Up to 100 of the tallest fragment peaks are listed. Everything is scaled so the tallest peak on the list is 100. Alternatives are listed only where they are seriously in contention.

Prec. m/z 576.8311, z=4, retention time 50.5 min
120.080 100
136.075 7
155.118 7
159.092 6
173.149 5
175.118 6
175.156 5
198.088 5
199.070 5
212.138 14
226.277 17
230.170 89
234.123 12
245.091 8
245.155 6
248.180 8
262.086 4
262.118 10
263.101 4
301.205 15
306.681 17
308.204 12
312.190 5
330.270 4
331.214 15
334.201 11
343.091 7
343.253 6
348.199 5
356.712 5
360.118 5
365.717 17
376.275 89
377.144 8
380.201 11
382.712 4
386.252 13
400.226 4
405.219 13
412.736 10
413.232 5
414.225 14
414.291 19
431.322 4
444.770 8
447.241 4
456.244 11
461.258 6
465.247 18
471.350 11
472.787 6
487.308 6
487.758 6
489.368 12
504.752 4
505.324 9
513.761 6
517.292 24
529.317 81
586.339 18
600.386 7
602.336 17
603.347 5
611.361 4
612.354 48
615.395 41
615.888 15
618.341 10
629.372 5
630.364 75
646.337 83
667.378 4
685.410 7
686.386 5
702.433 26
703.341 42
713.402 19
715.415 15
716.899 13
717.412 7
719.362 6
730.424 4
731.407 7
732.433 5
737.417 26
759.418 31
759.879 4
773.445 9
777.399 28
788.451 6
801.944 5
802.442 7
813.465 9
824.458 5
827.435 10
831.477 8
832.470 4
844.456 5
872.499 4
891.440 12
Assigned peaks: y_1 (376.275); y_2 (489.368); y_4 (615.395); y_4^2 (308.204); y_5 (702.433); y_6 (831.477); y_9^2 (716.899); y_10^2 (773.445); b_1 (331.214); b_2 (517.292); b_3 (646.337); b_4 (759.418); b_5 (872.499); b_8^2 (737.417); b_9^2 (801.944); y_2-H2O (471.350); y_5-NH3 (685.410); y_6-H2O (813.465); y_7-NH3^2 (465.247); a_3 (618.341); internal LK[+229.1629]E (600.386); internal K[+229.1629]ED (602.336); internal LK[+229.1629]ED (715.415); immonium W (159.092); intact tag (230.170); b_9^2 M+1 (802.442)
Best match: [+229.1629]-TWEILK[+229.1629]EDESGS[-18.0106]LK[+229.1629]
Estimated confidence: moderate
Neutral mass: 2303.295 Da

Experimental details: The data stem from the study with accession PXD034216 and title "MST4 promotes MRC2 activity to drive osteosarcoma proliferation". Organism: Homo sapiens. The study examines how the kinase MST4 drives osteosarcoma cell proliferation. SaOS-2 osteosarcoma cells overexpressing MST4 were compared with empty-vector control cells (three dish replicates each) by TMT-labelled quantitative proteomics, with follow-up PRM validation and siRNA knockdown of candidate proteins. Recorded for this sample: strain: SaOS-2; material: osteosarcoma cells; tmt mix: MST4 overexpression and empty vector control, three replicates each. The peptides come from proteins digested with trypsin. How were the spectra acquired? On Orbitrap Fusion, using HCD.